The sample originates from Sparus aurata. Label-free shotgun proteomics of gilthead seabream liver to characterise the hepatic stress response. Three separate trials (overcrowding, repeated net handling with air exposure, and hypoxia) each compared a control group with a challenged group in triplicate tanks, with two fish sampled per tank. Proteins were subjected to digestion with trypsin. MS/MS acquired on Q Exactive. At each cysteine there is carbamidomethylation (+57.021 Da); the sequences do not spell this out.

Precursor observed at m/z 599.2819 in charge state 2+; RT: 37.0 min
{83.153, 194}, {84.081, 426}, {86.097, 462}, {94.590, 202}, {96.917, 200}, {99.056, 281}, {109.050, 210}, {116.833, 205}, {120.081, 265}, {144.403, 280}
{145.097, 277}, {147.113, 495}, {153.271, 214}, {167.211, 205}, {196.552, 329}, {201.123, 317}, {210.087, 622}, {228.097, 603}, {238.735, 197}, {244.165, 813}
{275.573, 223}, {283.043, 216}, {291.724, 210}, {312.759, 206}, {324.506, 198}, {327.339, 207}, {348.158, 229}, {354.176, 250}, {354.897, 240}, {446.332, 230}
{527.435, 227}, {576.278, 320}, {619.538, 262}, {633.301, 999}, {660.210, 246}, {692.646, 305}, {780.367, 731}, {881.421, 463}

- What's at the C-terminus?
  Lysine, K.

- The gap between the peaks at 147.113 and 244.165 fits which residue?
  The difference is 97.052, which corresponds to proline (P), residue mass 97.053.

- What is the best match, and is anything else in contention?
  GSTATFGGGSMPK - 0.99

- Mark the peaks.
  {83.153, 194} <unassigned>, {84.081, 426} <K-NH3 immonium>, {86.097, 462} <unassigned>, {94.590, 202} <unassigned>, {96.917, 200} <unassigned>, {99.056, 281} <unassigned>, {109.050, 210} <unassigned>, {116.833, 205} <unassigned>, {120.081, 265} <F immonium>, {144.403, 280} <unassigned>
{145.097, 277} <unassigned>, {147.113, 495} <y1>, {153.271, 214} <unassigned>, {167.211, 205} <unassigned>, {196.552, 329} <unassigned>, {201.123, 317} <unassigned>, {210.087, 622} <unassigned>, {228.097, 603} <b3-H2O>, {238.735, 197} <unassigned>, {244.165, 813} <y2>
{275.573, 223} <unassigned>, {283.043, 216} <unassigned>, {291.724, 210} <unassigned>, {312.759, 206} <unassigned>, {324.506, 198} <unassigned>, {327.339, 207} <unassigned>, {348.158, 229} <unassigned>, {354.176, 250} <unassigned>, {354.897, 240} <unassigned>, {446.332, 230} <unassigned>
{527.435, 227} <unassigned>, {576.278, 320} <y6>, {619.538, 262} <unassigned>, {633.301, 999} <y7>, {660.210, 246} <unassigned>, {692.646, 305} <unassigned>, {780.367, 731} <y8>, {881.421, 463} <y9>

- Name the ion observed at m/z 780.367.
  m/z: 780.367 | Ion: y8 | Description: the last 8 residues (FGGGSMPK), charge 1+

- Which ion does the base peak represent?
  The peak at m/z 633.301 is the ion y7, which here means the last 7 residues (GGGSMPK), charge 1+.

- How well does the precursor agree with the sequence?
  The deviation from the calculated m/z of 599.2821 is -0.3 ppm.